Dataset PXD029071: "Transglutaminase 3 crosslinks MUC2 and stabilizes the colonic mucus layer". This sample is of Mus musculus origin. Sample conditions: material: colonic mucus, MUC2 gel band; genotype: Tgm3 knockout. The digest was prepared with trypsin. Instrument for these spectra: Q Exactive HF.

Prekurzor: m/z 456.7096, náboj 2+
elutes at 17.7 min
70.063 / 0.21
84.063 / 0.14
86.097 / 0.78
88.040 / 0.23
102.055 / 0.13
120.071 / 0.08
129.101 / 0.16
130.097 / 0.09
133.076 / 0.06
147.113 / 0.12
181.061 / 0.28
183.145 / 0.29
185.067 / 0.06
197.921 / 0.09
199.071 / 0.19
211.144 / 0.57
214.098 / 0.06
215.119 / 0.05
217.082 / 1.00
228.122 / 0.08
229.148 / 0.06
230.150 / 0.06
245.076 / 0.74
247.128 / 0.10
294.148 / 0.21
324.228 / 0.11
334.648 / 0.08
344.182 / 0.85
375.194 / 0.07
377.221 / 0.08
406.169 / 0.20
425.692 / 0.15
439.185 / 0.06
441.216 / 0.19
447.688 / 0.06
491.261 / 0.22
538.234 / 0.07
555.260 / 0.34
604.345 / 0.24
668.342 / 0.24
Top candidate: DEINFM[Oxidation]K
How sure: firm
Other contenders: none close
Modified residues: oxidation on M6; Chemical formula: C39H61N9O14S; Monoisotopic mass: 911.4059 Da; Bonds covered: 5 of 6; Measured neutral mass: 911.405 Da; Specificity: one end was not made by the enzyme; Order not fixed by the main ion series: D1-E2
What each peak is: L/I immonium at 86.097, a1+ at 88.040, E immonium at 102.055, y1-H2O+ at 129.101, y1+ at 147.113, a2+ at 217.082, y2-CH4SO+ at 230.150, b2+ at 245.076, y2+ at 294.148, y3+ at 441.216, y4-CH4SO+ at 491.261, y4-NH3+ at 538.234, y4+ at 555.260, y5-CH4SO+ at 604.345, y5+ at 668.342